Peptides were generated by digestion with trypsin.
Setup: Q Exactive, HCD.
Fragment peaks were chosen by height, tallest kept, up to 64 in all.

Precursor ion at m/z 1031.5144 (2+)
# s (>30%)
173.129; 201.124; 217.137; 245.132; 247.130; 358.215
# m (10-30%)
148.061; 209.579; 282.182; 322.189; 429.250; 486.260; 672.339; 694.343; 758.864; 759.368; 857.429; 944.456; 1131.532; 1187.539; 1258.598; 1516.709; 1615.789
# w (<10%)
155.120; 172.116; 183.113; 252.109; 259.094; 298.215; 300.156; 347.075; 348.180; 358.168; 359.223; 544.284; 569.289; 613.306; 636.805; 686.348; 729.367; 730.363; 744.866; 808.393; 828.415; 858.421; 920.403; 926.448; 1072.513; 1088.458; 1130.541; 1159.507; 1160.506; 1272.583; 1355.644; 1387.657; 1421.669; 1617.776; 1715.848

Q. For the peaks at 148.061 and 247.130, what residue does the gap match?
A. The gap is 99.069, which matches valine (V), residue mass 99.068.

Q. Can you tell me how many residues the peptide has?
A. It contains 18 residues.

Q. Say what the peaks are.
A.
148.061	y1
173.129	VT-CO internal
183.113	VT-H2O internal
201.124	VT internal
217.137	a2
245.132	b2
247.130	y2
259.094	EE internal
298.215	LLA internal
300.156	LAD internal
348.180	y3
358.215	b3
429.250	b4
486.260	KEEV internal
544.284	b5
672.339	b6
694.343	b12²⁺
729.367	b7
758.864	b13²⁺
759.368	b13²⁺ 13C
808.393	b14²⁺
857.429	b8
926.448	b9-H2O
944.456	b9
1130.541	b10
1387.657	b12
1516.709	b13
1615.789	b14

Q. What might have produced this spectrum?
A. MLLADQGQSWKEEVVTVE
Assignment confidence: 0.99

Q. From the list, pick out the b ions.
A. b2, b3, b4, b5, b6, b7, b8, b9, b10, b12, b13 and b14.

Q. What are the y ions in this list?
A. y1, y2 and y3.

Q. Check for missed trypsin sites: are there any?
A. Yes; the enzyme missed 1, after K11.